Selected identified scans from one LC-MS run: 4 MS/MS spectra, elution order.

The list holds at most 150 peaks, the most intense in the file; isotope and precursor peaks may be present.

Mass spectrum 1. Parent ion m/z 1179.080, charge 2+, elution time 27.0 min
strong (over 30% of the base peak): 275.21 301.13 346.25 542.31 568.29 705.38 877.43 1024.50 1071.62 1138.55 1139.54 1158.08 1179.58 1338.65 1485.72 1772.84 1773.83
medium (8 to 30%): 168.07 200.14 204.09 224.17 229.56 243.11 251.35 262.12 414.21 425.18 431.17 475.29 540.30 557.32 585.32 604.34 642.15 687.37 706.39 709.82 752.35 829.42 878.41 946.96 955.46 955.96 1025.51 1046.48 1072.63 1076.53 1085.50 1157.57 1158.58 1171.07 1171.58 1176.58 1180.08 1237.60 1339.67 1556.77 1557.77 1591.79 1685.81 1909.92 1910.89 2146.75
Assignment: (+43.01)-KLYHSEAFTVNFGDTEEAKK - 99%
Marked peaks:
ion	m/z
int AK	200.14
y2	275.21
int YH	301.13
y3	346.25
int LYH	414.21
int HSEA	425.18
y4	475.29
a4	557.32
b4-NH3	568.29
b4	585.32
y5	604.34
y6-H2O	687.37
y6	705.38
y6 13C	706.39
y8	877.43
y16-NH3²⁺	878.41
y17²⁺	955.46
y17²⁺ 13C	955.96
y9	1024.50
y10	1138.55
y10 13C	1139.54
y11	1237.60
y12	1338.65
y12 13C	1339.67
y13	1485.72
y14	1556.77
y14 13C	1557.77
y15	1685.81
y16	1772.84
y16 13C	1773.83
y17	1909.92

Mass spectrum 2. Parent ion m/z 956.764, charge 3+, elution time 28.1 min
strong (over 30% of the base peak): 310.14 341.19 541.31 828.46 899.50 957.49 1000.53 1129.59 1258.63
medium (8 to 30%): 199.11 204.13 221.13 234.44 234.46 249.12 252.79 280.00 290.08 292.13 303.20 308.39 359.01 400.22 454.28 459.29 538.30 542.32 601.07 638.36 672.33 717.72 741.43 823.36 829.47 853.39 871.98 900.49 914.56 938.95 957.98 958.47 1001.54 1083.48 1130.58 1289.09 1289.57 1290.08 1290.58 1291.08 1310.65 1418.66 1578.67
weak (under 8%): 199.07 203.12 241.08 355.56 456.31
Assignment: (+43.01)-FTPTETNKAEQC(+57.02)C(+57.02)EETASSISLHGK - 99%
Marked peaks:
ion	m/z
int TP	199.11
y2	204.13
int C(+57.02)E	290.08
b2	292.13
y3	341.19
y4	454.28
y5	541.31
y5 13C	542.32
y7	741.43
y8	828.46
y8 13C	829.47
y9	899.50
y10	1000.53
y10 13C	1001.54
y11	1129.59
y12	1258.63
y23²⁺	1289.09
y13	1418.66
y14	1578.67

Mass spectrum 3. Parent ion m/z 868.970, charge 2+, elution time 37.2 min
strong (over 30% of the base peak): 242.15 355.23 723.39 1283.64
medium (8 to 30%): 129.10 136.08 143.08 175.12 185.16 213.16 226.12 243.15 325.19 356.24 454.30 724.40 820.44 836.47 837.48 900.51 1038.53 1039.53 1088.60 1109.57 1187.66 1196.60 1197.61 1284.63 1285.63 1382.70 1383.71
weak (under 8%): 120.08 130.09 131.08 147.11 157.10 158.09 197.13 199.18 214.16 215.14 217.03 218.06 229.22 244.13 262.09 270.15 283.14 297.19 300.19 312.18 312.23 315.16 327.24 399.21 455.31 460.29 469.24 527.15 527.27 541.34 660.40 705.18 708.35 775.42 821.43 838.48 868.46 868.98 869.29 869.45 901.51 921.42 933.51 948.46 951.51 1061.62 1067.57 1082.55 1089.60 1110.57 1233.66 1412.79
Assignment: (+43.01)-VVLVSSASDIPVQSHR - 99%
Marked peaks:
ion	m/z
b1	143.08
y1-NH3	158.09
y1	175.12
int VL-CO	185.16
int PV	197.13
int VL	213.16
a2	214.16
b2	242.15
b2 13C	243.15
int LVS	300.19
y2	312.18
int VLV	312.23
int VQS	315.16
int PVQ	325.19
a3	327.24
b3	355.23
b3 13C	356.24
y3	399.21
b4	454.30
b4 13C	455.31
y4	527.27
b5	541.34
y6	723.39
y6 13C	724.40
y7	836.47
y7 13C	837.48
y7 13C2	838.48
y8	951.51
y9	1038.53
y9 13C	1039.53
y10	1109.57
y11	1196.60
y11 13C	1197.61
y12	1283.64
y12 13C	1284.63
y12 13C2	1285.63
y13	1382.70
y13 13C	1383.71

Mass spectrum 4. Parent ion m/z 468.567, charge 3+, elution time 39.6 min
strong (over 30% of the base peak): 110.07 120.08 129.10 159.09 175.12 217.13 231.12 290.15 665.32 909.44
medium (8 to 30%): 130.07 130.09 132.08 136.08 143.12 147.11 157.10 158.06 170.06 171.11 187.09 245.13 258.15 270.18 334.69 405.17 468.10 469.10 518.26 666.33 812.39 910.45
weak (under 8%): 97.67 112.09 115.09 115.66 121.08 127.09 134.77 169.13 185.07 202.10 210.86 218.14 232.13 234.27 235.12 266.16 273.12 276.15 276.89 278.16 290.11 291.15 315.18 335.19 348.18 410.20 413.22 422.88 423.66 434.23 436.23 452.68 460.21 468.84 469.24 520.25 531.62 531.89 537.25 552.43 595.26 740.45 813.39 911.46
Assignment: (+43.01)-WKHPFFLDDR - 98%
Marked peaks:
ion	m/z
imm(H)	110.07
imm(R-NH3)	112.09
imm(F)	120.08
imm(F) 13C	121.08
imm(W)	159.09
y1	175.12
a1	202.10
int PF-CO	217.13
int PF-CO 13C	218.14
int HP	235.12
int PF	245.13
int KH	266.16
y2-NH3	273.12
y2	290.15
y3	405.17
y4	518.26
y5	665.32
y5 13C	666.33
y6	812.39
y6 13C	813.39
y7	909.44
y7 13C	910.45
y7 13C2	911.46

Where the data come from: The sample was prepared from Homo sapiens. The sample: material: lung tissue; clinical group: adjacent non-tumor lung; method: label-free LC-MS/MS, Q Exactive, basic reversed-phase fractionation; fraction: bRPLC fraction 08. Cleaved with trypsin. Fragmentation: HCD.